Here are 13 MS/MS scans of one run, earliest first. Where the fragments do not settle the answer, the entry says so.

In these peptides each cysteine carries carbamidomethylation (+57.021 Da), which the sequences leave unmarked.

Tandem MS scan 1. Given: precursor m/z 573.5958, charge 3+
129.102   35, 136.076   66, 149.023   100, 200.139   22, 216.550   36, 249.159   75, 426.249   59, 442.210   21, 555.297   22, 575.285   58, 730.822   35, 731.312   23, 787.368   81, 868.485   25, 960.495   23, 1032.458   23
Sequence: SGISGFHGGMPDSGQQR via the M+1 peak, probability 90%
What each peak is: y7 at 787.368 | y5 at 575.285 | y14++ at 730.822 | y10 at 1032.458

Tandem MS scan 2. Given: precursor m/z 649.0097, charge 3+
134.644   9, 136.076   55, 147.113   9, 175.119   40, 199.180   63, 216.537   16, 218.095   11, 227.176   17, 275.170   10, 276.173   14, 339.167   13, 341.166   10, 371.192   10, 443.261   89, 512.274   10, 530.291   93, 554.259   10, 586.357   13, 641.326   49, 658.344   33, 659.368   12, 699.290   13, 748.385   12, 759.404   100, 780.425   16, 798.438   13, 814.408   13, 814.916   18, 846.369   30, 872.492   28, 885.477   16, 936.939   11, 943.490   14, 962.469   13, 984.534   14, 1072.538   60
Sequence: LLFKYDYELTQSPAGAK via the M+1 peak, probability 99%
What each peak is: y8 at 759.404 | y6 at 530.291 | y5 at 443.261 | a2 at 199.180 | b8 at 1072.538 | imm. Y at 136.076 | y7-NH3 at 641.326 | y7 at 658.344 | y9 at 872.492 | b2 at 227.176 | b6 at 780.425 | b7 at 943.490 | FK internal at 276.173 | y6-H2O at 512.274 | y3 at 275.170 | y8-H2O++ at 371.192 | FKYD internal at 554.259 | y1 at 147.113

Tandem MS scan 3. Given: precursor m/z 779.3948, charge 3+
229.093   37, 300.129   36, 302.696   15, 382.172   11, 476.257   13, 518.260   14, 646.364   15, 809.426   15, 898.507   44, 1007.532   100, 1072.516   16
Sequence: NNAVTITGVQN[+0.9840]GSAPTYAVGFPR via the M+1 peak, probability 85%
What each peak is: y9 at 1007.532 | b2 at 229.093 | b3 at 300.129 | y6 at 646.364 | y7 at 809.426 | y4 at 476.257 | b4-NH3 at 382.172

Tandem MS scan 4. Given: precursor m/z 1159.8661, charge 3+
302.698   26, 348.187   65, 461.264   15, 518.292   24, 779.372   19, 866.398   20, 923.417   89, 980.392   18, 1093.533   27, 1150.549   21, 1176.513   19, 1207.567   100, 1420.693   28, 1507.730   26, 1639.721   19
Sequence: MSGECTSQVTISSVGGSAVMSGGVGGGLGSTCGLGSGK via the M+1 peak, probability 90%
What each peak is: y14 at 1207.567 | y10 at 923.417 | y4 at 348.187 | y17 at 1420.693 | y12 at 1093.533 | y18 at 1507.730 | y6 at 518.292 | y13 at 1150.549 | y9 at 866.398 | y8 at 779.372 | b11-H2O at 1176.513 | b9 at 980.392 | y5 at 461.264

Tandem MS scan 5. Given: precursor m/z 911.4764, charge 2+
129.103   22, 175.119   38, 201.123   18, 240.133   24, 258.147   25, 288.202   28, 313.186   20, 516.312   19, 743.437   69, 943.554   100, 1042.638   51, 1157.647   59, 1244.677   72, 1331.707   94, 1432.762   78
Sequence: LGSMTSSDVSLNIVEIR via the M+1 peak, probability 99%
What each peak is: y8 at 943.554 | y12 at 1331.707 | y13 at 1432.762 | y11 at 1244.677 | y6 at 743.437 | y10 at 1157.647 | y1 at 175.119 | y2 at 288.202 | b3 at 258.147 | b3-H2O at 240.133 | y4 at 516.312 | SL internal at 201.123

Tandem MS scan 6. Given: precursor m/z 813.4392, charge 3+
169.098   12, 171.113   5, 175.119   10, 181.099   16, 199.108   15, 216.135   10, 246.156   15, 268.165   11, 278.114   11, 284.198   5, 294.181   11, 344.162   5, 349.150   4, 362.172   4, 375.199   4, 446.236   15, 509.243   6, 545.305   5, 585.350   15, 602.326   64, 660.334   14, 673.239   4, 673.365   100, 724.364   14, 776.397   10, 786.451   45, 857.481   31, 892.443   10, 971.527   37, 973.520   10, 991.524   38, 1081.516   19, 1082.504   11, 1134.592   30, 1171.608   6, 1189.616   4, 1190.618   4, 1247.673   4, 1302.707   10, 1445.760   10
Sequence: SKPTYFPAVPTIYNAIAGVAEAR via the M+2 peak, probability 99%
What each peak is: y7 at 673.365 | y6 at 602.326 | y8 at 786.451 | b9 at 991.524 | y10 at 971.527 | y9 at 857.481 | y11 at 1134.592 | y2 at 246.156 | b2-NH3 at 199.108 | y4 at 446.236 | b6 at 724.364 | PTIYNA internal at 660.334 | PA internal at 169.098 | PAV internal at 268.165 | YN internal at 278.114 | b9-H2O at 973.520 | y1 at 175.119 | b2 at 216.135 | b12 at 1302.707 | y14 at 1445.760 | b11-H2O at 1171.608 | PTYF internal at 509.243 | y5 at 545.305 | AV internal at 171.113 | PTY-H2O internal at 344.162 | YNA internal at 349.150 | PTY internal at 362.172 | y3 at 375.199 | b11 iso1 at 1190.618 | y12 at 1247.673 | b11 at 1189.616

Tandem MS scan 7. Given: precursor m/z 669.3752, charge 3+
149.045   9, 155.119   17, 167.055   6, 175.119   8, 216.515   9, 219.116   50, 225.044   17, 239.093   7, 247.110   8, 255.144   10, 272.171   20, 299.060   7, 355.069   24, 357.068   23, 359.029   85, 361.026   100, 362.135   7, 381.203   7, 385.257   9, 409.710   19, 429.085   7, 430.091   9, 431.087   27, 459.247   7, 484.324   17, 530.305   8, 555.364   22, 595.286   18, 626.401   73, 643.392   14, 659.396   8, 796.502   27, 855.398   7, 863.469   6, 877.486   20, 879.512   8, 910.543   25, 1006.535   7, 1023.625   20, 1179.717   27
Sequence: M[+15.9949]VDVNIHGVLNGIAAVLPR via the M+2 peak, probability 99%
What each peak is: y6 at 626.401 | a2 at 219.116 | y12 at 1179.717 | y8 at 796.502 | y9 at 910.543 | y5 at 555.364 | y10 at 1023.625 | y2 at 272.171 | y4 at 484.324 | y2-NH3 at 255.144 | y3 at 385.257 | b2 at 247.110 | y1 at 175.119 | y17++ at 879.512 | b3 at 362.135

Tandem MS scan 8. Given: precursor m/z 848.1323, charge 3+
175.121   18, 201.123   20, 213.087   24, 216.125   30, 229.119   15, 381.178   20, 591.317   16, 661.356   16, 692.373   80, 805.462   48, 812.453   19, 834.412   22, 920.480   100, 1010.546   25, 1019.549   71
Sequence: LDGSAIRVPTPDVSLVDLTFTPAR via the M+2 peak, probability 90%
What each peak is: y8 at 920.480 | y6 at 692.373 | y9 at 1019.549 | y7 at 805.462 | b10 at 1010.546 | PD internal at 213.087 | a2 at 201.123 | b8 at 812.453 | y1 at 175.121 | b13++ at 661.356 | y5 at 591.317 | b2 at 229.119

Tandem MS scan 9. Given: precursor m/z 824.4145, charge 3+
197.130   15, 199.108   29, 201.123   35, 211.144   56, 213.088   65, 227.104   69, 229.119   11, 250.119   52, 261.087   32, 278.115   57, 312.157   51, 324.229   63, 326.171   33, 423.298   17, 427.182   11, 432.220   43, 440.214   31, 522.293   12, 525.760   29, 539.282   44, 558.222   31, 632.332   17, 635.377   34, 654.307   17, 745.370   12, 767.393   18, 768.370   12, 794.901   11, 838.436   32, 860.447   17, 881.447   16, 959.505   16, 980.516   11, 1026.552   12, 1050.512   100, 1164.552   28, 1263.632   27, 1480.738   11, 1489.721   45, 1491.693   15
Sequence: MDPDVPLIVPEVNPDAIDGYTAK via the M+2 peak, probability 99%
What each peak is: y10 at 1050.512 | PLI internal at 324.229 | PDV internal at 312.157 | y14 at 1489.721 | y5 at 539.282 | y2-NH3 at 201.123 | PDVPLI internal at 635.377 | VPE internal at 326.171 | y8 at 838.436 | b5 at 558.222 | PEVN internal at 440.214 | y10++ at 525.760 | y11 at 1164.552 | y12 at 1263.632 | y7 at 767.393 | y6 at 654.307 | VPLI internal at 423.298 | b8 at 881.447 | y14++ at 745.370 | b7 at 768.370 | PDVPL internal at 522.293 | DPDV internal at 427.182 | b9 at 980.516 | y15++ at 794.901

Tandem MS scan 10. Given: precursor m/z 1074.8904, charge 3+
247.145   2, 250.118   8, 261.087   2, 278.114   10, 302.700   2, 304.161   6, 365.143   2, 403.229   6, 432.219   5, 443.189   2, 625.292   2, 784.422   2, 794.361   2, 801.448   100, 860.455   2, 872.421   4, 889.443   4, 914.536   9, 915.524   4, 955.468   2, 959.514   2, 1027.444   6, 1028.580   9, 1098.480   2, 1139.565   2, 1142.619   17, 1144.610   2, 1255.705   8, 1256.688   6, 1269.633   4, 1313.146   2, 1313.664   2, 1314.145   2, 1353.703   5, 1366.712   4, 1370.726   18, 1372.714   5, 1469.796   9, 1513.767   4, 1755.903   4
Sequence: FVSSNTASIFGPVSAGTQVDLNNIPTSLVER via the M+2 peak, probability 90%
What each peak is: y7 at 801.448 | y12 at 1370.726 | y10 at 1142.619 | y13 at 1469.796 | y8 at 914.536 | y9 at 1028.580 | y11 at 1255.705 | y2 at 304.161 | y3 at 403.229 | y12-NH3 at 1353.703 | b9-H2O at 889.443 | y16 at 1755.903 | y7-NH3 at 784.422 | b2 at 247.145 | b8 at 794.361

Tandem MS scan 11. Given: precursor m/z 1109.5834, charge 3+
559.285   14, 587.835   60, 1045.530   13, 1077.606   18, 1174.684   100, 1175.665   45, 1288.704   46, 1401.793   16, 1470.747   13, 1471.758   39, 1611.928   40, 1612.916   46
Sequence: GGTFTISNGGVFGSLMSTPIINPPQSAVLGLHR via the M+1 peak, probability 40% or GGTFTISN[+0.9840]GGVFGSLMSTPIINPPQSAVLGLHR, probability 15%
What each peak is, assuming the first: y11++ at 587.835 | y12 at 1288.704 | y15 at 1611.928 | y10 at 1077.606 | y13 at 1401.793 | b6-H2O at 559.285

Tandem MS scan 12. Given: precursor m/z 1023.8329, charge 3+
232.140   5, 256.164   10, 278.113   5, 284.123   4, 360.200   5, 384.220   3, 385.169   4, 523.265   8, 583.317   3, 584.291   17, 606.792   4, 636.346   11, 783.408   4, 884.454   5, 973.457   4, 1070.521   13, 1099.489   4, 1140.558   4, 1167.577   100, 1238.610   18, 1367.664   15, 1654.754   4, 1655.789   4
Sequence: ALAAGAGACMVGSLLAGTEEAPGETFLYQGR via the M+1 peak, probability 99%
What each peak is: y10 at 1167.577 | y11 at 1238.610 | y10++ at 584.291 | y12 at 1367.664 | y9 at 1070.521 | y5 at 636.346 | b3 at 256.164 | y4 at 523.265 | y7 at 884.454 | y3 at 360.200 | y2 at 232.140 | y6 at 783.408 | y15 at 1654.754 | PGE internal at 284.123 | PGET internal at 385.169 | b11 at 973.457 | b13-H2O at 1099.489 | b5 at 384.220 | b8 at 583.317

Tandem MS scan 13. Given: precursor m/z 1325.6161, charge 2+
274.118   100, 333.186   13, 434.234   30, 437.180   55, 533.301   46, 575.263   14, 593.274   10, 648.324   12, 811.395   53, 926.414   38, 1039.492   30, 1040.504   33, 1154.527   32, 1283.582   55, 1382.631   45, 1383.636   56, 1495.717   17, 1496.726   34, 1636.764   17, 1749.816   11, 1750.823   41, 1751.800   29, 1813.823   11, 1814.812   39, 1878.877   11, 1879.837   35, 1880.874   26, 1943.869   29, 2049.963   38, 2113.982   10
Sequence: SWYVGIEGGGM[+15.9949]IVEDIDYDVTGTR via the M+2 peak, probability 99%
What each peak is: b2 at 274.118 | y12 iso1 at 1383.636 | b3 at 437.180 | y11 at 1283.582 | y7 at 811.395 | y5 at 533.301 | y12 at 1382.631 | y17-CH4SO iso1 at 1750.823 | y17 iso1 at 1814.812 | y8 at 926.414 | y13 iso1 at 1496.726 | y9 iso1 at 1040.504 | y10 at 1154.527 | y4 at 434.234 | y9 at 1039.492 | y13 at 1495.717 | b5-H2O at 575.263 | y3 at 333.186 | y6 at 648.324 | y17 at 1813.823 | y17-CH4SO at 1749.816 | b5 at 593.274

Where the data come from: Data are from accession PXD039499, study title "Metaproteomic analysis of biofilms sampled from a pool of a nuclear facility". The proteins had been digested by trypsin. Spectra were acquired on Q Exactive HF.